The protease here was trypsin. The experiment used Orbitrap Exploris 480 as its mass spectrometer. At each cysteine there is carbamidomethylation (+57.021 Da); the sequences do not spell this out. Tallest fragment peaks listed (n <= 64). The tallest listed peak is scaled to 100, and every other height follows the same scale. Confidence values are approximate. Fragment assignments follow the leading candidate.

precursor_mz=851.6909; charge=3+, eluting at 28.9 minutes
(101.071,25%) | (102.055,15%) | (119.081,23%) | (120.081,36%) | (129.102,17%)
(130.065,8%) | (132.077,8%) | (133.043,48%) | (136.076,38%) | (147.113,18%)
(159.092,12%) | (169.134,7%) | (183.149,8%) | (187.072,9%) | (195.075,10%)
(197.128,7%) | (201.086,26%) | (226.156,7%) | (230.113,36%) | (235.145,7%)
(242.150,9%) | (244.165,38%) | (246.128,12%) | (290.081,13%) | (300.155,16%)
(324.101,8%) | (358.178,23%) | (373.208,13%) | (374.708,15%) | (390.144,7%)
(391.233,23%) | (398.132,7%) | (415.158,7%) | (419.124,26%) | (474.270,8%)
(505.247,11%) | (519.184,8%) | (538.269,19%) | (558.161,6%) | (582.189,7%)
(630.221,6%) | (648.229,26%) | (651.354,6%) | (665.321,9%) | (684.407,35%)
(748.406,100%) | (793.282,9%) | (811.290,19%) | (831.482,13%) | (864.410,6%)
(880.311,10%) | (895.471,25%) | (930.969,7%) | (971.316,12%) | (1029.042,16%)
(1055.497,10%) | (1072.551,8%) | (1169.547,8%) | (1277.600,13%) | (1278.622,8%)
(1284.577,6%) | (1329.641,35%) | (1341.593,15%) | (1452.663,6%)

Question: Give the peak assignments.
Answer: 147.11: y(1); 244.17: y(2); 391.23: y(3); 538.27: y(4); 651.35: y(5); 748.41: y(6); 374.71: y(6)^2; 895.47: y(7); 1055.50: y(8); 1169.55: y(9); 1284.58: y(10); 1341.59: y(11); 230.11: b(2); 390.14: b(3); 519.18: b(4); 648.23: b(5); 811.29: b(6); 971.32: b(7); 129.10: y(1)-H2O; 226.16: y(2)-H2O; 474.27: y(4)-CH4SO; 684.41: y(6)-CH4SO; 1277.60: y(11)-CH4SO; 630.22: b(5)-H2O; 793.28: b(6)-H2O; 242.15: int(IQ); 290.08: int(CE); 324.10: int(YC); 358.18: int(PIM(+15.99)); 415.16: int(QGDN); 419.12: int(CEE); 505.25: int(FPIM(+15.99)); 582.19: int(CEEY); 101.07: imm(Q); 102.06: imm(E); 120.08: imm(F); 133.04: imm(C(cam)); 136.08: imm(Y)

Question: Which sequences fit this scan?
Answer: TQCEEYCIQGDNCFPIM(+15.99)FPK [near certain, 99%]

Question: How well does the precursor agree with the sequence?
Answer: The calculated m/z comes out at 851.6900, for an error of +1.1 ppm.

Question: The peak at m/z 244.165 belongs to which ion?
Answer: That's y(2) at m/z 244.165, in other words the last 2 residues (PK), charge 1+.

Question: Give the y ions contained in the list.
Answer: y1, y2, y3, y4, y5, y6, y7, y8, y9, y10 and y11.